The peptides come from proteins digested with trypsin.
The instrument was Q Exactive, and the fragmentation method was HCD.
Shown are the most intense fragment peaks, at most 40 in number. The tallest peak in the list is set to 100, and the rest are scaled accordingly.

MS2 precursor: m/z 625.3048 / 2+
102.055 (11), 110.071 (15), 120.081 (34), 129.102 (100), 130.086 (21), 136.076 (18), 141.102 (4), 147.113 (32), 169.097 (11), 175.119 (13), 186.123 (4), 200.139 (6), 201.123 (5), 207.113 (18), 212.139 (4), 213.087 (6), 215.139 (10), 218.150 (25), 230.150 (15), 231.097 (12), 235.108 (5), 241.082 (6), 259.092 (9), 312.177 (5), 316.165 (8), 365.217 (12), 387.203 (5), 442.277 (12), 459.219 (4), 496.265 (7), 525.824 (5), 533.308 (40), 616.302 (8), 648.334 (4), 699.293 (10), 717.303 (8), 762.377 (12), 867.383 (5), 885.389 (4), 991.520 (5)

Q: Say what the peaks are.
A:
147.113,y1 +K
218.150,y2 +A
365.217,y3 +F
533.308,y5 +PA
648.334,y6 +D
762.377,y7 +N
991.520,y9 +TK
496.265,y9++
259.092,b2 +EE
717.303,b6
885.389,b8 +PA
129.102,y1-H2O
130.086,y1-NH3
200.139,y2-H2O
201.123,y2-NH3
241.082,b2-H2O
699.293,b6-H2O
867.383,b8-H2O
102.055,a1
231.097,a2
616.302,parent-H2O++
141.102,internal PA-CO
169.097,internal PA
212.139,internal TK-H2O
213.087,internal DP
230.150,internal TK
316.165,internal PAF
387.203,internal PAFA
459.219,internal TKND
120.081,F immonium

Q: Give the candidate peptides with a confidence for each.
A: {"EETKNDPAFAK": "confident, 99%"}